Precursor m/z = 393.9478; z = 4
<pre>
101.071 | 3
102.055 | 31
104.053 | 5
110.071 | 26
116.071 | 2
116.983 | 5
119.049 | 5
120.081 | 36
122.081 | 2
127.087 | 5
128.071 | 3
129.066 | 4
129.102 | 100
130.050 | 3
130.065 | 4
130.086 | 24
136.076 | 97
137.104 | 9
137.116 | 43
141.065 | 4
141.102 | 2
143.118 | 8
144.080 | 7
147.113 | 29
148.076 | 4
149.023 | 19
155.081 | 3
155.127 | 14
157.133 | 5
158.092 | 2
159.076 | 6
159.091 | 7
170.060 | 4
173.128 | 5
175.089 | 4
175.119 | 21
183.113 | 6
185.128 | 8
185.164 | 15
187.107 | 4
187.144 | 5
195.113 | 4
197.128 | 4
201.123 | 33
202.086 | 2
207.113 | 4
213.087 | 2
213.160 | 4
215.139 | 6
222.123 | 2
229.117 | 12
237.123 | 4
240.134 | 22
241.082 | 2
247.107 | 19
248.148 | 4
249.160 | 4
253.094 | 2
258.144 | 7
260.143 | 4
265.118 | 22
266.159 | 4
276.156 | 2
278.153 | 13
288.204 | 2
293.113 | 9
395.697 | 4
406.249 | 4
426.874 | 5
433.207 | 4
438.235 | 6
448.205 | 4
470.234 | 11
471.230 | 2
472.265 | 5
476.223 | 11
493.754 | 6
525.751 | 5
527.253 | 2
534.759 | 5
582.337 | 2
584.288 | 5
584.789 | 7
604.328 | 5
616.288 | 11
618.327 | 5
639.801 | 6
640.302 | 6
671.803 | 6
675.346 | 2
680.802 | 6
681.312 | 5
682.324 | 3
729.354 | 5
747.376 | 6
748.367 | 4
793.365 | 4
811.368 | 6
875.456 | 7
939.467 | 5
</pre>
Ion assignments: 147.113: y1 +K; 278.153: y2 +M; 406.249: y3 +K; 682.324: y5 +M[+15.9949]E; 811.368: y6 +E; 939.467: y7 +K; 470.234: y7^2; 534.759: y8^2 +E; 616.288: y9^2 +Y; 680.802: y10^2 +E; 213.160: b2 +IV; 476.223: b11^3; 129.102: y1-18; 130.086: y1-17; 260.143: y2-18; 195.113: y3-17^2; 618.327: y5-64; 793.365: y6-18; 438.235: y7-64^2; 525.751: y8-18^2; 584.288: y9-64^2; 671.803: y10-18^2; 639.801: b10-17^2; 185.164: a2; 102.055: imm E; 104.053: imm M; 136.076: imm Y; 640.302: b10-17^2 iso1
Top hit: IVEYEKEM[+15.9949]EKMK [0.99]
Modifications: oxidation on M8
Elemental formula: C68H113N15O23S2
Theoretical neutral mass: 1571.7575 Da
Cleavages seen: 9 of 11
Species: Homo sapiens
Order taken from the database: I1-V2, M8-E9

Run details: Source organism: Homo sapiens. Experimental condition: material: breast tumour tissue (FFPE) spiked with super-SILAC mix. Peptides were produced with trypsin as the protease. The fragmentation method was HCD.